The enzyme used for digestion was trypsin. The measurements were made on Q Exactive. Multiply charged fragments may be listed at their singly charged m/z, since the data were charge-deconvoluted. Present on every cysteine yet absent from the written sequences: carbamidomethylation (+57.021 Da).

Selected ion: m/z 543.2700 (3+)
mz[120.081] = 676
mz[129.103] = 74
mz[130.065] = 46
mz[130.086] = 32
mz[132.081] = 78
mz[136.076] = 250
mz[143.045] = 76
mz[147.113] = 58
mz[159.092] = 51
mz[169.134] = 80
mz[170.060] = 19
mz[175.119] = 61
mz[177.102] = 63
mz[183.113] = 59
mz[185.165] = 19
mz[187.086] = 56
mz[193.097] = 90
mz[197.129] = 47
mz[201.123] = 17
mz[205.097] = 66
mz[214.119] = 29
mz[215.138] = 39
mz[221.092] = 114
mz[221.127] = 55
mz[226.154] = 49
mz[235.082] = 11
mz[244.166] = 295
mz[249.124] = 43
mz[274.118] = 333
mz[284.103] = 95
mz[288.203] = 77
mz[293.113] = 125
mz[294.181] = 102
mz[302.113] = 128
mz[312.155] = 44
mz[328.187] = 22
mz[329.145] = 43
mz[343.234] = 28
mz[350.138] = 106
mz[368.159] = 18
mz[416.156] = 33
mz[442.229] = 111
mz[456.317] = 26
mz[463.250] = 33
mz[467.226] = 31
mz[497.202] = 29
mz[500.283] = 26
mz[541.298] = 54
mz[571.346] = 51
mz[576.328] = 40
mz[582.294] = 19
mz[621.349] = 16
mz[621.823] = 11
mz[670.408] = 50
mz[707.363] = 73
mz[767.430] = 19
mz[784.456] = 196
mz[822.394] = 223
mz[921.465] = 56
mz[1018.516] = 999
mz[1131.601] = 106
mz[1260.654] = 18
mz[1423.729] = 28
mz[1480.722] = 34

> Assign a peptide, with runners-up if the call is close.
FGYEIPVDMLCKR
Conf.: very high, 99%

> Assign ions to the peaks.
m/z 175.119: y1
m/z 463.250: y3
m/z 576.328: y4
m/z 707.363: y5
m/z 822.394: y6
m/z 921.465: y7
m/z 1018.516: y8
m/z 1131.601: y9
m/z 1260.654: y10
m/z 1480.722: y12
m/z 205.097: b2
m/z 368.159: b3
m/z 497.202: b4
m/z 621.823: y10-H2O²⁺
m/z 187.086: b2-H2O
m/z 177.102: a2
m/z 169.134: internal PV-CO
m/z 193.097: internal GY-CO
m/z 197.129: internal PV
m/z 221.092: internal GY
m/z 293.113: internal YE
m/z 312.155: internal PVD
m/z 120.081: imm(F)
m/z 136.076: imm(Y)

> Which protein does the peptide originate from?
Proteasome subunit alpha type (NEMVEDRAFT_v1g238636, A7RIX7), residues 105 to 117.